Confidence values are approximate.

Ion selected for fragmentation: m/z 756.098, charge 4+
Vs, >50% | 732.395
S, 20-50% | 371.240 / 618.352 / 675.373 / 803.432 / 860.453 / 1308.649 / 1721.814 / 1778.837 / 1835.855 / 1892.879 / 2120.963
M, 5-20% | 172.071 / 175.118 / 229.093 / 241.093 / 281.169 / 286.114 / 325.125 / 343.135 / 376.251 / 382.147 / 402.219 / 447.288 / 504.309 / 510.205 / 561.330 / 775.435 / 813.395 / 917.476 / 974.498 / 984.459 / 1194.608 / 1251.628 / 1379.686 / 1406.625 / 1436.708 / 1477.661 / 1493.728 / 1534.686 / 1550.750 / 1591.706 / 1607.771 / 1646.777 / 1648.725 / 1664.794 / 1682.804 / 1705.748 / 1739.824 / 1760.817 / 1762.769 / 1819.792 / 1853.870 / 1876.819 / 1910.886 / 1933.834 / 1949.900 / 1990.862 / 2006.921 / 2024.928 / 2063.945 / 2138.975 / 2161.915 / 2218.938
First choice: [TMTpro]-AAGGGGGAGGGGGGGGGGGGGAGGGGAGGGAGGGRS[Phospho]PVR (confidence 99%)
Monoisotopic mass: 3020.3631 Da; Share of listed intensity explained: 86%; Backbone bonds with an ion: 24 of 38; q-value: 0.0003; Protein's organism: Mus musculus
Peak labels: 175.118 [y1] | 371.240 [y3] | 1406.625 [y17] | 1477.661 [y18] | 1534.686 [y19] | 1591.706 [y20] | 1648.725 [y21] | 1705.748 [y22] | 1762.769 [y23] | 1819.792 [y24] | 1876.819 [y25] | 1933.834 [y26] | 1990.862 [y27] | 2161.915 [y30] | 2218.938 [y31] | 376.251 [b1] | 447.288 [b2] | 504.309 [b3] | 561.330 [b4] | 618.352 [b5] | 675.373 [b6] | 732.395 [b7] | 803.432 [b8] | 860.453 [b9] | 917.476 [b10] | 974.498 [b11] | 1194.608 [y15-H3PO4] | 1251.628 [y16-H3PO4] | 1308.649 [y17-H3PO4] | 1379.686 [y18-H3PO4] | 1436.708 [y19-H3PO4] | 1493.728 [y20-H3PO4] | 1550.750 [y21-H3PO4] | 1607.771 [y22-H3PO4] | 1664.794 [y23-H3PO4] | 1721.814 [y24-H3PO4] | 1778.837 [y25-H3PO4] | 1835.855 [y26-H3PO4] | 1892.879 [y27-H3PO4] | 1949.900 [y28-H3PO4] | 2006.921 [y29-H3PO4] | 2063.945 [y30-H3PO4] | 2120.963 [y31-H3PO4] | 2138.975 [b31-H2O] | 775.435 [a8] | 172.071 [internal GGG] | 229.093 [internal GGGG]

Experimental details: Sample: Mus musculus. Sample details: material: chondrocytes; extract: phosphopeptide enriched (Fe-NTA); fraction: 12. Enzyme used for proteolysis: trypsin. The measurements were made on Orbitrap Fusion Lumos.